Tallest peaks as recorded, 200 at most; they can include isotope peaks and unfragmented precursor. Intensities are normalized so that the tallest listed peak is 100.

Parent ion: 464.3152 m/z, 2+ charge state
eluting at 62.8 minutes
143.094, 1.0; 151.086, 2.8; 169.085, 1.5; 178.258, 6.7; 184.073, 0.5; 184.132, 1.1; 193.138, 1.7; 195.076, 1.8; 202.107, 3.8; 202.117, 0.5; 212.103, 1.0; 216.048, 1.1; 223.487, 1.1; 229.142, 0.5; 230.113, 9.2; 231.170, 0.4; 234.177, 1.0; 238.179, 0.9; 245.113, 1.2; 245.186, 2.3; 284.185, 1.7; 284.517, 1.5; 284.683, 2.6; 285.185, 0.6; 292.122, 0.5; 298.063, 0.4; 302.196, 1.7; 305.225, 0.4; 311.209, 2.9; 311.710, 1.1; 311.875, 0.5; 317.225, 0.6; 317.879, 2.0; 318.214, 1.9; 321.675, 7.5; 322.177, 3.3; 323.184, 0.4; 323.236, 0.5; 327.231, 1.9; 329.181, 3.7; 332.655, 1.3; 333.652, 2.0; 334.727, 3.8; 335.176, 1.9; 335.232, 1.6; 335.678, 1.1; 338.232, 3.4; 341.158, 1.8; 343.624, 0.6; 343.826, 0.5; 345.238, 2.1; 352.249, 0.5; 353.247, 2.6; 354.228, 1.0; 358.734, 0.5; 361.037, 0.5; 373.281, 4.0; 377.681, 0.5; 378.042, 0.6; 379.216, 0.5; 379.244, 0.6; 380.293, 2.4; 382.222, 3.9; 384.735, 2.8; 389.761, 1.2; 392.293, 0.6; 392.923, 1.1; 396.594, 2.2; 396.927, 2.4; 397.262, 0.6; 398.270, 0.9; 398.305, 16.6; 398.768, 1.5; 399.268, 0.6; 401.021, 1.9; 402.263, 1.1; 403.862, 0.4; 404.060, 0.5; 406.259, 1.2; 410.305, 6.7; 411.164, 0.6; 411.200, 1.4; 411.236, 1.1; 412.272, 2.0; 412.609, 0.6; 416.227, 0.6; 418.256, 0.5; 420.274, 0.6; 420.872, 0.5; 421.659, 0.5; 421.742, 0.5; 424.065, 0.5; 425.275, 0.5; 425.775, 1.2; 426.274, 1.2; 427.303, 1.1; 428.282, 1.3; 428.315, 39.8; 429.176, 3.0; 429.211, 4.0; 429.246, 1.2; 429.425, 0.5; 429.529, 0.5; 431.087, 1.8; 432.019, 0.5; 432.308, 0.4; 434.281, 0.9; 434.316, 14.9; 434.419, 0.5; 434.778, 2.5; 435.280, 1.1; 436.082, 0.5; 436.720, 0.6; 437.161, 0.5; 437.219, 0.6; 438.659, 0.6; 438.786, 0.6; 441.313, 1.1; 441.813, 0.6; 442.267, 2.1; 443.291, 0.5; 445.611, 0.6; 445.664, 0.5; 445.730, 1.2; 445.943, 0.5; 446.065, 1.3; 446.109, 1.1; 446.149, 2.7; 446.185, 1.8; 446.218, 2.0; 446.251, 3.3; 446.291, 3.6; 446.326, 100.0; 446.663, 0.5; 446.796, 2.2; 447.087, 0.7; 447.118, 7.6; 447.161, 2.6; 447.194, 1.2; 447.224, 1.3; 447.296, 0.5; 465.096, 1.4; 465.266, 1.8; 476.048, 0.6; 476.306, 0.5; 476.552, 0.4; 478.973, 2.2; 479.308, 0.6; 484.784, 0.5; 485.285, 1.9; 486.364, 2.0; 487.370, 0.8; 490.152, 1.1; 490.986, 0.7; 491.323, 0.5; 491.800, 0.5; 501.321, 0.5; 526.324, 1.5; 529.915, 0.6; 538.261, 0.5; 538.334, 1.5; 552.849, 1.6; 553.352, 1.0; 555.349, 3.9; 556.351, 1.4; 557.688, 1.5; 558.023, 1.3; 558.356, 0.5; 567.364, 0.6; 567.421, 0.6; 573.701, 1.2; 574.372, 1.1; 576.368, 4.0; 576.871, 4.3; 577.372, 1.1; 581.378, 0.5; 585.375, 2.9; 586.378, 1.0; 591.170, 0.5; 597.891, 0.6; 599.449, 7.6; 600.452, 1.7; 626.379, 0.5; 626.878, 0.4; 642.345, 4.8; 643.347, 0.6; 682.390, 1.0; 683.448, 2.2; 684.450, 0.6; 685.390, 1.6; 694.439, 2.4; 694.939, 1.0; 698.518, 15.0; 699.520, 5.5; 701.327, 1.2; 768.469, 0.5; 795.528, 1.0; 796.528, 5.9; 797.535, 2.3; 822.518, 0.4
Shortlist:
  TQVLIKLI, confident, 99%
Error: -0.7 ppm | From protein: COP9 signalosome complex subunit 2 (COPS2, P61201) | Position in protein: 356-363 | Species: Homo sapiens
Ions assigned:
245.19,y2 +LI
373.28,y3 +K
486.36,y4 +I
599.45,y5 +L
698.52,y6 +V
230.11,b2 +TQ
329.18,b3 +V
442.27,b4 +L
555.35,b5 +I
683.45,b6 +K
796.53,b7 +L
398.77,b7^2
212.10,b2-H2O
389.76,b7-H2O^2
202.12,a2
399.27,b7^2 isotope
487.37,y4 isotope
556.35,b5 isotope
600.45,y5 isotope
684.45,b6 isotope
699.52,y6 isotope
797.54,b7 isotope

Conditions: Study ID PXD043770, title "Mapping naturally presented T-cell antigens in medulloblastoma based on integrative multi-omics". The sample originates from Homo sapiens. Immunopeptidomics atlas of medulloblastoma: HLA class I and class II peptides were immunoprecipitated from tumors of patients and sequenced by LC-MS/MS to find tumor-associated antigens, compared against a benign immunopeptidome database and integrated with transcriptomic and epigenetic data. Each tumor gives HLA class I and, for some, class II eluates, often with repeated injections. The peptides went into the measurement without being digested by a protease. Instrument = Orbitrap Fusion Lumos; fragmentation = CID.